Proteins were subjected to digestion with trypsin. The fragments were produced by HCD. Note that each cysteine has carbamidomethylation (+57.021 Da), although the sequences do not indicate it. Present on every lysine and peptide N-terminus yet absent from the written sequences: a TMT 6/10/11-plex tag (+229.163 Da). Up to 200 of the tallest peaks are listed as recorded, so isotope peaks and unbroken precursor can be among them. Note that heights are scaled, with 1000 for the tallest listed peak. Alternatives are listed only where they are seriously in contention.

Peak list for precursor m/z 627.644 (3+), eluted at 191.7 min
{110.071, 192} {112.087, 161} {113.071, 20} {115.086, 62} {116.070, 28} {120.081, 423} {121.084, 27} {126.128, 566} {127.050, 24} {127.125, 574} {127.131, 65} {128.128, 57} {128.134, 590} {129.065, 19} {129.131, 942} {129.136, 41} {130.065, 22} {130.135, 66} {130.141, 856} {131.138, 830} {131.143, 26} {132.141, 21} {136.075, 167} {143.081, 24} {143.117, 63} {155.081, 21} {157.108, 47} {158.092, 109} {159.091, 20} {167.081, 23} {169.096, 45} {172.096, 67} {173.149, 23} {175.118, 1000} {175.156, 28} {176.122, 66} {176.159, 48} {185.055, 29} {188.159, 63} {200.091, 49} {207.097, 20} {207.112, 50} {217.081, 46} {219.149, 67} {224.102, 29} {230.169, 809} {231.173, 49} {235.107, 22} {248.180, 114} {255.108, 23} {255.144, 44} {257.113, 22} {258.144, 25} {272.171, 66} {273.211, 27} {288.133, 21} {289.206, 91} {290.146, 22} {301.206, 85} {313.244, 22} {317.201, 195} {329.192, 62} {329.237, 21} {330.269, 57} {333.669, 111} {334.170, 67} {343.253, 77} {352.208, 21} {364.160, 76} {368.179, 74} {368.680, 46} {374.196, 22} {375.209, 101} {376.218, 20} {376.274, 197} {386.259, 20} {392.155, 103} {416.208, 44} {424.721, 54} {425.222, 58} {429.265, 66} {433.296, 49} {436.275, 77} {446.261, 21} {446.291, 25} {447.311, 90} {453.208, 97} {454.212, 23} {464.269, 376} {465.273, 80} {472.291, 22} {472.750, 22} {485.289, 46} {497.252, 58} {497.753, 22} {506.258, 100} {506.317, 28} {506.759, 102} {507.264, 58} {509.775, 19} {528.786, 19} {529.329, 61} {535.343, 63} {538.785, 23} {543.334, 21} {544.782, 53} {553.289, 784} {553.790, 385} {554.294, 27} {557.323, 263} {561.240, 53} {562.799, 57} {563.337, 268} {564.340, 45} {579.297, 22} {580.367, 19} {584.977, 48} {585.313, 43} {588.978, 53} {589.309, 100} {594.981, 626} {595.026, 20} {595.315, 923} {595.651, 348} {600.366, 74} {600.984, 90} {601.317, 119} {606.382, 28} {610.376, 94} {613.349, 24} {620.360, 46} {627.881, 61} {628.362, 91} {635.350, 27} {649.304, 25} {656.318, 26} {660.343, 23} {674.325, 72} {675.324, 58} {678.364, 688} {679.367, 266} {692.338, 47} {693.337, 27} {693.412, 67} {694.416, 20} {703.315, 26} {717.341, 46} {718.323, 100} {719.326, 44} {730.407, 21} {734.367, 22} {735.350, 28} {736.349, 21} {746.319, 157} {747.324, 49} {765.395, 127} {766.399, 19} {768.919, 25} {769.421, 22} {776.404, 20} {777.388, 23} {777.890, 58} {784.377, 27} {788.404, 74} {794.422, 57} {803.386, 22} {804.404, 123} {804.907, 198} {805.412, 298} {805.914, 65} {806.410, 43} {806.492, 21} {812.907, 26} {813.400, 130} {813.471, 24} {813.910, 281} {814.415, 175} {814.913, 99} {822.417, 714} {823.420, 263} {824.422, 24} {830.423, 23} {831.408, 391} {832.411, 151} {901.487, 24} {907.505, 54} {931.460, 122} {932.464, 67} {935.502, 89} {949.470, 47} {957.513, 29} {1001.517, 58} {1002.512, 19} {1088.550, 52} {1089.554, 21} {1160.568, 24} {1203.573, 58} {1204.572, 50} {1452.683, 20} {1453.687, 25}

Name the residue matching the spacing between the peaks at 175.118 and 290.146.
The distance between the peaks is 115.028, which fits the residue mass of aspartate (D), 115.027.

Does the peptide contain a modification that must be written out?
Yes, the peptide is modified: phosphorylation on S9.

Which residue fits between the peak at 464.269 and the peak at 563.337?
Gap: 99.068 | Match: valine (V) | Residue mass: 99.068

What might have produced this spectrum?
1. SFVDSGILS[Phospho]GRYDR, 99%

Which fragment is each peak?
  175.118 y1
  290.146 y2
  453.208 y3
  333.669 y5^2
  317.201 b1
  464.269 b2
  563.337 b3
  678.364 b4
  765.395 b5
  822.417 b6
  935.502 b7
  157.108 y1-H2O
  158.092 y1-NH3
  649.304 y5-NH3
  735.350 y6-H3PO4
  368.179 y6-H3PO4^2
  424.721 y7-H3PO4^2
  509.775 y9-H3PO4^2
  553.289 y10-H3PO4^2
  446.261 b2-H2O
  804.404 b6-H2O
  804.907 b13-H3PO4^2
  289.206 a1
  436.275 a2
  535.343 a3
  794.422 a6
  907.505 a7
  594.981 parent-H3PO4^3
  258.144 internal SGI
  112.087 R-NH3 immonium
  120.081 F immonium
  136.075 Y immonium
  230.169 cleaved tag
  126.128 reporter ion
  127.125 reporter ion
  127.131 reporter ion
  128.128 reporter ion
  128.134 reporter ion
  129.131 reporter ion
  129.136 reporter ion
  130.135 reporter ion
  130.141 reporter ion
  131.138 reporter ion
  131.143 reporter ion
  121.084 F immonium M+1
  132.141 reporter ion M+1
  176.122 y1 M+1
  231.173 cleaved tag M+1
  334.170 y5^2 M+1
  368.680 y6-H3PO4^2 M+1
  425.222 y7-H3PO4^2 M+1
  454.212 y3 M+1
  465.273 b2 M+1
  553.790 y10-H3PO4^2 M+1
  554.294 y10-H3PO4^2 M+2
  564.340 b3 M+1
  595.315 parent-H3PO4^3 M+1
  595.651 parent-H3PO4^3 M+2
  679.367 b4 M+1
  736.349 y6-H3PO4 M+1
  766.399 b5 M+1
  805.412 b13-H3PO4^2 M+1
  805.914 b13-H3PO4^2 M+2
  806.410 b13-H3PO4^2 M+3
  823.420 b6 M+1
  824.422 b6 M+2

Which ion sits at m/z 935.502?
m/z 935.502: b7, the first 7 residues (SFVDSGI), charge 1+.

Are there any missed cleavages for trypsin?
1; cleavage was missed after R11.

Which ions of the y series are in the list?
y1, y2, y3 and y5.